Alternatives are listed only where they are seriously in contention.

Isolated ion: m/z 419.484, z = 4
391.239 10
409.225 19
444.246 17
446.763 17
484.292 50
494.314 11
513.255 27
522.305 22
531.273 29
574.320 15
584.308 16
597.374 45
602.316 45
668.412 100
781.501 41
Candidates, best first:
1. KLSDSAYEIALSHIK [0.99]
PTMs: none
Chemical formula: C75H123N19O24
Matched intensity: 81%
Neutral mass: 1673.907 Da
Stretches of unproven order: K1-D4, Y7-E8, S12-K15
Ion assignments: 444.246: b4, 446.763: y8-H2O^2, 484.292: y4, 531.273: b5, 574.320: a6, 584.308: b6-H2O, 597.374: y5, 602.316: b6, 668.412: y6, 781.501: y7

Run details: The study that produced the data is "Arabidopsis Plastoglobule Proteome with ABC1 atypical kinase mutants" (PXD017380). Sample organism: Arabidopsis thaliana. Conditions of this sample: strain: Col-0; time: 2.5 weeks growth; medium: soil, 16 hour photoperiod. Digestion enzyme: trypsin. Instrument = Q Exactive.